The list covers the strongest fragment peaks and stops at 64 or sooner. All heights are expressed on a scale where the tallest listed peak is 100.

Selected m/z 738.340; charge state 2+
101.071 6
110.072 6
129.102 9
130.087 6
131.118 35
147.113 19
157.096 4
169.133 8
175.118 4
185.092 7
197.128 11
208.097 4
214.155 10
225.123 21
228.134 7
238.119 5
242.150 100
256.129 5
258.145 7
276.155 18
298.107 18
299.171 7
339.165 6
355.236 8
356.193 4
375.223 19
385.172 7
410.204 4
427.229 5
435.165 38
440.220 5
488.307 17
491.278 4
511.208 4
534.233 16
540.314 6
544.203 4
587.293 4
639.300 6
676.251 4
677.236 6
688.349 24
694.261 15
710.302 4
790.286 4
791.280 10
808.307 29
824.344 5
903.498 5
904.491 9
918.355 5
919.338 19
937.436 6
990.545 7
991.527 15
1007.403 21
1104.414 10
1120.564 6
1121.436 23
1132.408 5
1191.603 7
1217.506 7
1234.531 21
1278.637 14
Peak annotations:
y1 +K	147.113
y2 +C[Trioxidation]	298.107
y3 +H	435.165
y4 +V	534.233
y5 +C[Carbamidomethyl]	694.261
y6 +N	808.307
y8 +AQ	1007.403
y9 +N	1121.436
y10 +I	1234.531
b2 +LQ	242.150
b3 +I	355.236
b5 +NA	540.314
y1-H2O	129.102
y1-NH3	130.087
y5-NH3	677.236
y6-NH3	791.280
y7-NH3	919.338
y9-NH3	1104.414
y10-NH3	1217.506
b2-NH3	225.123
a2	214.155
int IN	228.134
int INA	299.171
int QIN	356.193
int QINA	427.229
int NC[Carbamidomethyl]VH	511.208
imm Q	101.071
imm H	110.072
Plausible peptides:
  LQINAQNC[Carbamidomethyl]VHC[Trioxidation]K (prob. 0.90)
Mods: carbamidomethylation on C8 and trioxidation on C11
Formula: C58H98N20O21S2
Backbone bonds with an ion: 10 of 11
Organism: Mus musculus

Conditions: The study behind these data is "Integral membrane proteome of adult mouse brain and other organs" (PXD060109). The sample originates from Mus musculus. Sample details: genotype: wild type; material: kidney; extract: integral membrane fraction (carbonate-extracted); time: adult. Digestion of the proteins employed trypsin.